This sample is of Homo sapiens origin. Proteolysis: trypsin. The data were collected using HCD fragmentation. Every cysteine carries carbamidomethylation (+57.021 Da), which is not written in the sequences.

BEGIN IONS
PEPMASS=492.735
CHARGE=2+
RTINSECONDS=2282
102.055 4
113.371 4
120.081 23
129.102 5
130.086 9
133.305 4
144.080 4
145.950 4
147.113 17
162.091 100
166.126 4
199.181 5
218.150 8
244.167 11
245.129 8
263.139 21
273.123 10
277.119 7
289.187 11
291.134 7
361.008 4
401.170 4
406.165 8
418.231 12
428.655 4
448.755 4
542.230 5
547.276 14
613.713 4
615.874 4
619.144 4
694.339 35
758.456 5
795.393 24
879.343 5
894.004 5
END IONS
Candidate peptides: {"[Acetyl]-FTFEEAAK": "99%"}
Calculated monoisotopic mass: 983.4600 Da | Backbone bonds with an ion: 7 of 7 | Protein match: Versican core protein (VCAN, P13611) | Position in protein: 261-268
Peaks accounted for:
162.091  a(1)
694.339  y(6)
795.393  y(7)
120.081  immonium F
263.139  a(2)
147.113  y(1)
547.276  y(5)
418.231  y(4)
289.187  y(3)
273.123  b(2)-H2O
130.086  y(1)-NH3
218.150  y(2)
291.134  b(2)
277.119  int(FE)
129.102  y(1)-H2O
401.170  int(EEAA)
102.055  immonium E